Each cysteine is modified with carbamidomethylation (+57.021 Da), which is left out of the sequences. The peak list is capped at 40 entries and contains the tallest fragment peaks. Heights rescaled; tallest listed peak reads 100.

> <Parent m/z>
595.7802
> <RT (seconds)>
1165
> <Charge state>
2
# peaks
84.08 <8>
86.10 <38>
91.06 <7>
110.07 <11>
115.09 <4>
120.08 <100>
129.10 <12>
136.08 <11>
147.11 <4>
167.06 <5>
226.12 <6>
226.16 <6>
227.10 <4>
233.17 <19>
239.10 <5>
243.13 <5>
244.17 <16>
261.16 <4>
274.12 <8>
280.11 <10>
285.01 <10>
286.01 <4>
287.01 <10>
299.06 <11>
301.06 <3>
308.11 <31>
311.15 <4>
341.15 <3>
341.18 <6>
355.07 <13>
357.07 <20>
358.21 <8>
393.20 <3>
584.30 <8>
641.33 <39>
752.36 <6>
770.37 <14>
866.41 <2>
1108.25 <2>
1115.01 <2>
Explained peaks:
m/z 84.08: imm(K-17)
m/z 86.10: imm(L/I)
m/z 120.08: imm(F)
m/z 129.10: y1-18
m/z 147.11: y1
m/z 226.16: y2-18
m/z 227.10: int PE
m/z 233.17: int FL-28
m/z 243.13: int LE
m/z 244.17: y2
m/z 261.16: int FL
m/z 280.11: a2
m/z 308.11: b2
m/z 341.15: int PEN
m/z 341.18: y3-17
m/z 358.21: y3
m/z 393.20: a3
m/z 584.30: y5
m/z 641.33: y6
m/z 752.36: y7-18
m/z 770.37: y7
Peptide call: CFLEGPENPK
Probability: 99%
Also possible: -
Modifications: only the fixed ones
Theoretical neutral mass: 1189.5438 Da
Precursor error: +1.8 ppm
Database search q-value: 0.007
From protein: Chitin-binding protein CbpD (cbpD, Q9I589)
Location: 39-48
Protein's organism: Pseudomonas aeruginosa
Observed mass: 1189.546 Da
Cleavage: one end was not made by the enzyme
Residues the ladder does not order: C1-F2, P6-E7

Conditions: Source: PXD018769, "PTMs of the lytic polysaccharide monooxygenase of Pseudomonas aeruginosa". The sample comes from Pseudomonas aeruginosa. CbpD digested in solution with trypsin or chymotrypsin; peptides desalted on C18 ZipTips in 0.1% TFA; nano HPLC coupled to Q Exactive orbitrap. The sample: material: purified CbpD protein. Proteins were proteolysed with trypsin. The peptides were measured on Q Exactive.